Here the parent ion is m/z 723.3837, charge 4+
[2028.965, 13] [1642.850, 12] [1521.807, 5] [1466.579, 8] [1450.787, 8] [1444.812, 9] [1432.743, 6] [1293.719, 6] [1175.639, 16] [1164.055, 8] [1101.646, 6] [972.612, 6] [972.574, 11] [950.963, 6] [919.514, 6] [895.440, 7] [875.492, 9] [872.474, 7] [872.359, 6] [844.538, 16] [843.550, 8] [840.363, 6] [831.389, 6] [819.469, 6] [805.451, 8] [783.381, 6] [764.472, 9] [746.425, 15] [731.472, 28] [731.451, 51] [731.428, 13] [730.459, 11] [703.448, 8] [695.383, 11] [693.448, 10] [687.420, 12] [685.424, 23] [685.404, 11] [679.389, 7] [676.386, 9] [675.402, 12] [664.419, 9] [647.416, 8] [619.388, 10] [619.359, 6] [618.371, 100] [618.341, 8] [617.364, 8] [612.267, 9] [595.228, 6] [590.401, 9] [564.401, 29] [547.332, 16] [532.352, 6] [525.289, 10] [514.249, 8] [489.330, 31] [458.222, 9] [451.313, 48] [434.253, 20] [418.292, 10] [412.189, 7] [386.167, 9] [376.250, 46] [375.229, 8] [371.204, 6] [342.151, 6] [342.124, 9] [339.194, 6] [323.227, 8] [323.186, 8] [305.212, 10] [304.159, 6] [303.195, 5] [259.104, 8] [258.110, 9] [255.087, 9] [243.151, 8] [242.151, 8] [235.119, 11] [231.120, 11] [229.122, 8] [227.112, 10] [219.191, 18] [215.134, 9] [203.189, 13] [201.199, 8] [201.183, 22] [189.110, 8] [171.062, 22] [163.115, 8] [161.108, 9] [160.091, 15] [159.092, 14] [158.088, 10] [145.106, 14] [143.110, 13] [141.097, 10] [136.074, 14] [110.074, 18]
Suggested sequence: (itraq8)-AIELLQEFSDQHPENAAEIK(itraq8) (confident)
PTMs: an iTRAQ 8-plex tag on the N-terminus and an iTRAQ 8-plex tag on K20; Elemental formula: C114[13C]14H204N32[15N]2O41; Calculated monoisotopic mass: 2889.5334 Da; Precursor mass error: -9.6 ppm; Matched intensity: 36%; Bonds covered: 14 of 19; Protein match: Signal recognition particle subunit SRP72 (Srp72, F8VQC1); Residues: 357-376; Species: Mus musculus; Order not fixed by the main ion series: S9-D10, Q11-H12, P13-A16
Annotation: 305.212 (tag ion), 376.250 (b1), 386.167 (internal ENAA), 451.313 (y1), 489.330 (b2), 564.401 (y2), 618.371 (b3), 693.448 (y3), 731.451 (b4), 764.472 (y4), 844.538 (b5), 895.440 (y13^2), 950.963 (y14-18^2), 972.612 (b6), 1101.646 (b7), 1164.055 (b18^2), 1175.639 (y8), 1432.743 (b10-18), 1450.787 (b10), 1642.850 (y12), 2028.965 (y15-18)

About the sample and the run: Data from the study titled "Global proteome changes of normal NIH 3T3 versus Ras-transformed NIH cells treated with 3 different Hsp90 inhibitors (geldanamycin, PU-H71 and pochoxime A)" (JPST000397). In terms of species, the sample is from Mus musculus. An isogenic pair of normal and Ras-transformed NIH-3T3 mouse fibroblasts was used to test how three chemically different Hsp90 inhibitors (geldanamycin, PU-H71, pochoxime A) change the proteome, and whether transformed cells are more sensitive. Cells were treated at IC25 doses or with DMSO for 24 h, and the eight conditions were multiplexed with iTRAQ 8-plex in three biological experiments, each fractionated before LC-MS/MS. Recorded for this sample: material: cultured fibroblast cells; time: 24 h treatment; medium: DMEM with 10% fetal bovine serum; mixed in run: normal NIH-3T3 and Ras-transformed NIH-3T3 cells treated with vehicle (DMSO), geldanamycin, PU-H71 or pochoxime A. Protein digestion was performed with trypsin. The mass spectrometer used for acquisition was TripleTOF 5600.